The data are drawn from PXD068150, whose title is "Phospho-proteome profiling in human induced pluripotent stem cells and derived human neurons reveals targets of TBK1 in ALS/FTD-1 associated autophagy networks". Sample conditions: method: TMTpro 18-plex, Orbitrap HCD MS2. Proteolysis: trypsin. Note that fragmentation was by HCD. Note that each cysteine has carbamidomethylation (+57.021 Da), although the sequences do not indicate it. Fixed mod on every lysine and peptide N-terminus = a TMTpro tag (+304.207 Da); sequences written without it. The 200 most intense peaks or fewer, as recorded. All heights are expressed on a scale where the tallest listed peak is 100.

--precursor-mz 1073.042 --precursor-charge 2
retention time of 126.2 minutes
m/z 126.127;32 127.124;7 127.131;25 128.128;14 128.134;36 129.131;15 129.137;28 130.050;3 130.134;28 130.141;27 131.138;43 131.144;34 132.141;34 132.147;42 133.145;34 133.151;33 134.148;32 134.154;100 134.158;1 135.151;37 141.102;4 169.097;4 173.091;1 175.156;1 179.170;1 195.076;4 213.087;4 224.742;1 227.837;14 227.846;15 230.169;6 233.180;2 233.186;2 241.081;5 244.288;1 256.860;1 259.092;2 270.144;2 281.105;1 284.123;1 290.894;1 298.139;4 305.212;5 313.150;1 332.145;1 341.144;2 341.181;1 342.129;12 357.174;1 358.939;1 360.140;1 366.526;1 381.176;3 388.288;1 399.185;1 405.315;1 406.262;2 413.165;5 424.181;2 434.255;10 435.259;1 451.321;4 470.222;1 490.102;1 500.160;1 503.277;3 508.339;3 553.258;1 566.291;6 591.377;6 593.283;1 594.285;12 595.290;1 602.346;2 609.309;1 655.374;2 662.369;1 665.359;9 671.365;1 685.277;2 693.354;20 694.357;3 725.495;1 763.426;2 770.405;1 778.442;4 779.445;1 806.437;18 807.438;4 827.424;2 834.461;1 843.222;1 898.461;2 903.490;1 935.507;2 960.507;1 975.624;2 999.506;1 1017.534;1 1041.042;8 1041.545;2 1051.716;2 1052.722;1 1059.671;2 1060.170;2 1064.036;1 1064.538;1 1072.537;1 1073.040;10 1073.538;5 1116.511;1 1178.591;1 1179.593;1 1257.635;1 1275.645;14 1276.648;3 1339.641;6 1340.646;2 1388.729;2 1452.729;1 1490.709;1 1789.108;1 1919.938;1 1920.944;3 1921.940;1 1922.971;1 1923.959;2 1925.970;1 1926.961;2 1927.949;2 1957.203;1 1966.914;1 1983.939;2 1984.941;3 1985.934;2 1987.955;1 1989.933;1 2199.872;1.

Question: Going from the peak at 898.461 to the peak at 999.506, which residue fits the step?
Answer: The gap is 101.045, which matches threonine (T), residue mass 101.048.

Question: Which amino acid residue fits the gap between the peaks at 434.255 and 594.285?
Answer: The difference is 160.030, which corresponds to cysteine (C) with carbamidomethylation, residue mass 160.031.

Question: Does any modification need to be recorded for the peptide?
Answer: Yes; oxidation on M13.

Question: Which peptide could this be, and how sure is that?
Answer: ECVLPGGETAGDM[Oxidation]GK
Probability correct: 99%

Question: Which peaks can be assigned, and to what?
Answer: 126.127 (reporter); 127.124 (reporter); 127.131 (reporter); 128.128 (reporter); 128.134 (reporter); 129.131 (reporter); 129.137 (reporter); 130.134 (reporter); 130.141 (reporter); 131.138 (reporter); 131.144 (reporter); 132.141 (reporter); 132.147 (reporter); 133.145 (reporter); 133.151 (reporter); 134.148 (reporter); 134.154 (reporter); 134.158 (reporter); 135.151 (reporter); 305.212 (whole tag); 341.144 (internal PGGE); 406.262 (a1); 434.255 (b1); 435.259 (b1 iso1); 451.321 (y1); 508.339 (y2); 566.291 (a2); 591.377 (y3-CH4SO); 593.283 (y9^2); 594.285 (b2); 595.290 (b2 iso1); 655.374 (y3); 665.359 (a3); 693.354 (b3); 694.357 (b3 iso1); 763.426 (y5-CH4SO); 770.405 (y4); 778.442 (a4); 779.445 (a4 iso1); 806.437 (b4); 807.438 (b4 iso1); 827.424 (y5); 834.461 (y6-CH4SO); 898.461 (y6); 903.490 (b5); 935.507 (y7-CH4SO); 960.507 (b6); 999.506 (y7); 1017.534 (b7); 1041.042 (prec-CH4SO^2); 1041.545 (prec-CH4SO^2 iso1); 1064.036 (prec-H2O^2); 1064.538 (prec-H2O^2 iso1); 1073.040 (prec^2); 1073.538 (prec^2 iso1); 1178.591 (y10-CH4SO); 1179.593 (y10-CH4SO iso1); 1275.645 (y11-CH4SO); 1276.648 (y11-CH4SO iso1); 1339.641 (y11); 1340.646 (y11 iso1); 1388.729 (y12-CH4SO); 1452.729 (y12); 1490.709 (b12)

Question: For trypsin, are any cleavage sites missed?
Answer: None.

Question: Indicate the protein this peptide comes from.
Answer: DNA mismatch repair protein Msh2 (MSH2, P43246), residues 198 to 212.